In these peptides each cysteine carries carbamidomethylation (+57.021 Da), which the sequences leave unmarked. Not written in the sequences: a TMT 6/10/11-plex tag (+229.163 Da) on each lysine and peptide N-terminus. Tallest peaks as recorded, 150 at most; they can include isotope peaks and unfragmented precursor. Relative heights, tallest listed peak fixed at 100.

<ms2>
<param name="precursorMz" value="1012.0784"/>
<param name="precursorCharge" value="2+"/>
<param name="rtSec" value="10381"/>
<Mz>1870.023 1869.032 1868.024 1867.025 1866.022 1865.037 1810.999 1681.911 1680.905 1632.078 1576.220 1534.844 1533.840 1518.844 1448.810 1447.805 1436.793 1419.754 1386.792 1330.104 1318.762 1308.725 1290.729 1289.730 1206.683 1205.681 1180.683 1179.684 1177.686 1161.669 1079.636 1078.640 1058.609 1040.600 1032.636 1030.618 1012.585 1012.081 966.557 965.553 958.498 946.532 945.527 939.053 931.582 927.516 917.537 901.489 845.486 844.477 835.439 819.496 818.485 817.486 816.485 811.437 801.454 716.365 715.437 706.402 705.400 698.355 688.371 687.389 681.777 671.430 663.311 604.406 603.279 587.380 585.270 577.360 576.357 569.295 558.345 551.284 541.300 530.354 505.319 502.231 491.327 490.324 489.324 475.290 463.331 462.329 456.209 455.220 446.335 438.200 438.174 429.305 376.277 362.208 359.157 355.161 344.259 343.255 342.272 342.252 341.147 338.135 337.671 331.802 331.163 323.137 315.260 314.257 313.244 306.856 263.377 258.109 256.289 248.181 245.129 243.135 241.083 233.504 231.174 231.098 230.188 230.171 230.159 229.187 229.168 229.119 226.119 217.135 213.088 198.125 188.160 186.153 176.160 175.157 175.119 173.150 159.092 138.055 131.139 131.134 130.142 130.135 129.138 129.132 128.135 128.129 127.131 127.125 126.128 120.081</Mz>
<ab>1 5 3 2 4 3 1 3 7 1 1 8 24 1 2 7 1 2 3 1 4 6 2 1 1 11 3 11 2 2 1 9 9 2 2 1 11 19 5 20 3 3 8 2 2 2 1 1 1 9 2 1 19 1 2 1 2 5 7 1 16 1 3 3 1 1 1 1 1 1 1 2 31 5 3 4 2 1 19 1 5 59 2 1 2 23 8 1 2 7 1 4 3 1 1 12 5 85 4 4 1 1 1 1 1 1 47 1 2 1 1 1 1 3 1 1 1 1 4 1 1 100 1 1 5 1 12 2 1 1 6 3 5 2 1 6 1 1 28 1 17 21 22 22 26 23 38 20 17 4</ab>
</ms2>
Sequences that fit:
#1 LFPQETLFLEAKE (very strong, 99%)
Modifications: only the fixed ones
Molecular formula: C90[13C]8H153N17[15N]2O26
Mass error: -1.0 ppm
Intensity explained: 88%
Bonds covered: 11 of 12
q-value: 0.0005
From protein: FAS-associated factor 1 (FAF1, Q9UNN5)
Protein positions: 638-650
Observed mass: 2022.142 Da
Marked peaks:
- F immonium, 120.081
- tag reporter, 126.128
- tag reporter, 127.125
- tag reporter, 127.131
- tag reporter, 128.129
- tag reporter, 128.135
- tag reporter, 129.132
- tag reporter, 129.138
- tag reporter, 130.135
- tag reporter, 130.142
- tag reporter, 131.134
- tag reporter, 131.139
- PQ-CO internal, 198.125
- ET-H2O internal, 213.088
- FP-CO internal, 217.135
- PQ internal, 226.119
- cleaved tag, 230.171
- ET internal, 231.098
- cleaved tag isotope, 231.174
- LE internal, 243.135
- FP internal, 245.129
- QE internal, 258.109
- a1, 315.260
- QET-H2O internal, 341.147
- b1, 343.255
- b1 isotope, 344.259
- PQE internal, 355.161
- QET internal, 359.157
- TLF internal, 362.208
- AK internal, 429.305
- PQET internal, 456.209
- a2, 462.329
- a2 isotope, 463.331
- TLFL internal, 475.290
- b2, 490.324
- b2 isotope, 491.327
- FPQE internal, 502.231
- y2, 505.319
- y3-H2O, 558.345
- PQETL internal, 569.295
- y3, 576.357
- y3 isotope, 577.360
- b3, 587.380
- LEAK internal, 671.430
- y4-H2O, 687.389
- y4-NH3, 688.371
- y4, 705.400
- y4 isotope, 706.402
- b4, 715.437
- PQETLF internal, 716.365
- y5-NH3, 801.454
- a5, 816.485
- a5 isotope, 817.486
- y5, 818.485
- b5, 844.477
- b5 isotope, 845.486
- a6, 917.537
- b6-H2O, 927.516
- b6, 945.527
- b6 isotope, 946.532
- y6, 965.553
- y6 isotope, 966.557
- p 2+, 1012.081
- p 2+ isotope, 1012.585
- a7, 1030.618
- b7-H2O, 1040.600
- b7, 1058.609
- y7, 1078.640
- y7 isotope, 1079.636
- y8-H2O, 1161.669
- a8, 1177.686
- y8, 1179.684
- y8 isotope, 1180.683
- b8, 1205.681
- b8 isotope, 1206.683
- y9-H2O, 1290.729
- y9, 1308.725
- b9, 1318.762
- y10-NH3, 1419.754
- y10, 1436.793
- b10, 1447.805
- b10 isotope, 1448.810
- b11, 1518.844
- y11, 1533.840
- y11 isotope, 1534.844
- y12, 1680.905
- y12 isotope, 1681.911

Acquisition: Sample organism: Homo sapiens. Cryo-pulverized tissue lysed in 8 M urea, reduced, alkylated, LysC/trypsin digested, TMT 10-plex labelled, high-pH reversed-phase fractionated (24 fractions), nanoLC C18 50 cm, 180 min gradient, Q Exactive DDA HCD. The sample: material: lung tissue; clinical group: never-smoker lung adenocarcinoma without EGFR or ALK alteration; extract: tryptic peptides, high-pH reversed-phase fraction, global proteome; fraction: 7. Digestion of the proteins employed trypsin. Note that the data were acquired on Q Exactive with HCD fragmentation.